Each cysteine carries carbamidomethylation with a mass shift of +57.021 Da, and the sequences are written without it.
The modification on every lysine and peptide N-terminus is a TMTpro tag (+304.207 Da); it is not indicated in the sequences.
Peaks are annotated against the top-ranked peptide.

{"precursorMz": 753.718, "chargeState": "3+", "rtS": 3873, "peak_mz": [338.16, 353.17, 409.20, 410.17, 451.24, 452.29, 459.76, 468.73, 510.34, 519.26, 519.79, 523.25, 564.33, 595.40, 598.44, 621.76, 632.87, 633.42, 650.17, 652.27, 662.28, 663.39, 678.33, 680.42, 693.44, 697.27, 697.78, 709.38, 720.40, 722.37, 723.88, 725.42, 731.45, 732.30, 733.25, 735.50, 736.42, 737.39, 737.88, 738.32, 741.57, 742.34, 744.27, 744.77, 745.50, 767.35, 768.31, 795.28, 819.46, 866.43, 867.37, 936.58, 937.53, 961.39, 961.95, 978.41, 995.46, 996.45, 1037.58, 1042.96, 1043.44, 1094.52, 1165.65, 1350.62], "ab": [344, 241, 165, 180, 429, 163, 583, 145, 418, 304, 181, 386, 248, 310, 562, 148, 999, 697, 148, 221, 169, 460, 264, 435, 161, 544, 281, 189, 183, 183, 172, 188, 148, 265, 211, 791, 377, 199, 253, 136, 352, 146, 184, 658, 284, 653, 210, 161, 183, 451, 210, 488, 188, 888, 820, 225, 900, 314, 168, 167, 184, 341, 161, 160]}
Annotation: y2 at 338.16, y3 at 409.20, y4 at 523.25, y5 at 652.27, y6 at 767.35, y7 at 866.43, y8 at 995.46, y9 at 1094.52, y11^2 at 662.28, b3 at 564.33, b4 at 663.39, b7 at 936.58, b8 at 1037.58, b9 at 1165.65, b10^2 at 632.87, b11^2 at 697.27, b16^2 at 961.39, b17^2 at 1042.96, y8-NH3 at 978.41, b6-H2O at 819.46, b12-H2O^2 at 737.88, y6+i at 768.31, y7+i at 867.37, b7+i at 937.53, y8+i at 996.45
Possible peptides:
#1 ASTVSSVTQVEVDENAYR | 0.99
Backbone bonds with an ion: 13 of 17; Measured neutral mass: 2258.132 Da

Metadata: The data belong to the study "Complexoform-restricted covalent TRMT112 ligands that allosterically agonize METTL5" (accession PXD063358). Species of origin: Homo sapiens. Sample details: strain: Ramos; material: cells; extract: streptavidin enrichment of probe-labelled proteins (protein-directed ABPP); method: TMT multiplex, MS3, Orbitrap; multiplexed conditions: DMSO or competitors FWG-1A, FWG-1B, FWG-2A, FWG-2B (50 µM, 3 h) followed by alkyne probes FWG-3A, FWG-3B, FWG-4A, FWG-4B (10 µM, 1 h); fraction: 05. For digestion, trypsin was used. Fragmentation technique: CID. Fragment m/z values are accurate only to about 0.5.